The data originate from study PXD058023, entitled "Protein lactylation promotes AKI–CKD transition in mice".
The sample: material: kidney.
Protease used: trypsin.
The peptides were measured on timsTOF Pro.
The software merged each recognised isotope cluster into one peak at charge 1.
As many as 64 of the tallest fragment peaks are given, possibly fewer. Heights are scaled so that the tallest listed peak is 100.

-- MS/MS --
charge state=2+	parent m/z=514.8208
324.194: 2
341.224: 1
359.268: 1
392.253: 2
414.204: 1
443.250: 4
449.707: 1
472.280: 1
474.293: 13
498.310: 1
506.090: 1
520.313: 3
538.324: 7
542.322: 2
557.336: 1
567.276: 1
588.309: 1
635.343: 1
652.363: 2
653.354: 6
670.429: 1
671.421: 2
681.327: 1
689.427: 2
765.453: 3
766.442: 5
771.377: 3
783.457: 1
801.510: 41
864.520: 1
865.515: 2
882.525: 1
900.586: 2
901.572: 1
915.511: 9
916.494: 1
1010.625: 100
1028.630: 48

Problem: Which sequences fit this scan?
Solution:
- QVLK(+86.04)DLVK - 90%

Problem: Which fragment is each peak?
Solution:
- b_3-NH3, 324.194
- b_3, 341.224
- y_3, 359.268
- y_6-H2O^2, 392.253
- internal LK(+86.04)D, 443.250
- y_4, 474.293
- b_4-NH3, 538.324
- internal VLK(+86.04)D, 542.322
- b_5-H2O, 652.363
- b_5-NH3, 653.354
- b_6-H2O, 765.453
- b_6-NH3, 766.442
- b_6, 783.457
- y_6, 801.510
- b_7-H2O, 864.520
- b_7-NH3, 865.515
- b_7, 882.525
- y_7, 900.586